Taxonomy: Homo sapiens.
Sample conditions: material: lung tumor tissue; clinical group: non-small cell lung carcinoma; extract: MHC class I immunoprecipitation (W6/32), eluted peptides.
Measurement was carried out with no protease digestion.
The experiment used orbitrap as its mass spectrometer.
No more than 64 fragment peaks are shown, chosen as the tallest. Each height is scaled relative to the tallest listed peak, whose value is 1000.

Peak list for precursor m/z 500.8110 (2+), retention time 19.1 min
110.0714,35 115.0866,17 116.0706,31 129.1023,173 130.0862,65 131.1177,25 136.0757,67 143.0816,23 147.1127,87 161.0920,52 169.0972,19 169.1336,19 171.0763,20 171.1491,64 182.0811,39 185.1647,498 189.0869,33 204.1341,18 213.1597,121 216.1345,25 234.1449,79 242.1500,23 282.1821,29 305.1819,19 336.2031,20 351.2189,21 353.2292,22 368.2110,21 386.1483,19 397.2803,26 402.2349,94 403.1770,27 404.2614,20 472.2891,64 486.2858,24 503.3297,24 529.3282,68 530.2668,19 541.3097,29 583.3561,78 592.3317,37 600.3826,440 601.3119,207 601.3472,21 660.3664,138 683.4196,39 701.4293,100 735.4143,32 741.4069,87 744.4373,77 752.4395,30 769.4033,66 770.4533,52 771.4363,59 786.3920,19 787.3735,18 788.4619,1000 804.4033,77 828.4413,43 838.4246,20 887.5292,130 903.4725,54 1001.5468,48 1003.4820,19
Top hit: LVSTPVRTK (confidence 0.99)
Monoisotopic mass: 999.6077 Da; Precursor error: -0.2 ppm; Matched intensity: 62%; Bond coverage: 7 of 8; Source protein: Nuclear receptor corepressor 1 (NCOR1, O75376); Residues: 2088-2096; Organism: Homo sapiens; Neutral mass: 999.607 Da
Annotated peaks:
147.1127  y1
404.2614  y3
503.3297  y4
600.3826  y5
701.4293  y6
351.2189  y6 2+
788.4619  y7
887.5292  y8
213.1597  b2
129.1023  y1-H2O
130.0862  y1-NH3
583.3561  y5-NH3
683.4196  y6-H2O
770.4533  y7-H2O
771.4363  y7-NH3
282.1821  b3-H2O
185.1647  a2
161.0920  ST-CO internal
171.0763  ST-H2O internal
189.0869  ST internal
353.2292  PVR internal
Probably mixed in: VVMRDPASK, 2+, precursor 501.77. Ions: y2 234.1449, y3 305.1819, y4 402.2349, b4 486.2858, b5 601.3119, b7 769.4033, y7 804.4033, y8 903.4725